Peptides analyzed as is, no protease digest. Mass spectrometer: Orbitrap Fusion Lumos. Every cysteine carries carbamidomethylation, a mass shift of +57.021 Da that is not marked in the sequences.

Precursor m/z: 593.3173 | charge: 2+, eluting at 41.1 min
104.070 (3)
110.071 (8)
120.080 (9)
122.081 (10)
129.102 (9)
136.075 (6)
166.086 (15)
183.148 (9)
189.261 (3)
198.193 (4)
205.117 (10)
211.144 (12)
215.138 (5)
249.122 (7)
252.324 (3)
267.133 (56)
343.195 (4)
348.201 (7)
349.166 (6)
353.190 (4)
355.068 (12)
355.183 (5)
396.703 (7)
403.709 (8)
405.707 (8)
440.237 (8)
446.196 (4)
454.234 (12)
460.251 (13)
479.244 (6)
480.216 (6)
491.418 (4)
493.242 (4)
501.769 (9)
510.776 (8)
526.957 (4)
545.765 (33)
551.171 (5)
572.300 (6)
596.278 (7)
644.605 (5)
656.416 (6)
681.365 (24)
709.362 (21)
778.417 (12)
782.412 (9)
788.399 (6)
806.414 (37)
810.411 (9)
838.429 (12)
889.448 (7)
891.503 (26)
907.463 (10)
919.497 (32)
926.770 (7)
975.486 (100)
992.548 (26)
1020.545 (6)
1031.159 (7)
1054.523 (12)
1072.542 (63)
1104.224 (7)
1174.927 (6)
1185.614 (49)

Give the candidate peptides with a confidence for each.
LPHSKNEITF - secure, 99%

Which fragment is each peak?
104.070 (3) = ?
110.071 (8) = immonium H
120.080 (9) = immonium F
122.081 (10) = ?
129.102 (9) = ?
136.075 (6) = ?
166.086 (15) = y1
183.148 (9) = a2
189.261 (3) = ?
198.193 (4) = ?
205.117 (10) = ?
211.144 (12) = b2
215.138 (5) = int(IT)
249.122 (7) = y2-H2O
252.324 (3) = ?
267.133 (56) = y2
343.195 (4) = ?
348.201 (7) = b3
349.166 (6) = ?
353.190 (4) = int(HSK)
355.068 (12) = ?
355.183 (5) = ?
396.703 (7) = ?
403.709 (8) = b7^2
405.707 (8) = ?
440.237 (8) = ?
446.196 (4) = ?
454.234 (12) = ?
460.251 (13) = b8^2
479.244 (6) = y8-H2O^2
480.216 (6) = ?
491.418 (4) = ?
493.242 (4) = ?
501.769 (9) = b9-H2O^2
510.776 (8) = b9^2
526.957 (4) = ?
545.765 (33) = ?
551.171 (5) = ?
572.300 (6) = ?
596.278 (7) = ?
644.605 (5) = ?
656.416 (6) = ?
681.365 (24) = ?
709.362 (21) = ?
778.417 (12) = a7
782.412 (9) = ?
788.399 (6) = b7-H2O
806.414 (37) = b7
810.411 (9) = ?
838.429 (12) = y7
889.448 (7) = ?
891.503 (26) = a8
907.463 (10) = ?
919.497 (32) = b8
926.770 (7) = ?
975.486 (100) = y8
992.548 (26) = a9
1020.545 (6) = b9
1031.159 (7) = ?
1054.523 (12) = y9-H2O
1072.542 (63) = y9
1104.224 (7) = ?
1174.927 (6) = ?
1185.614 (49) = ?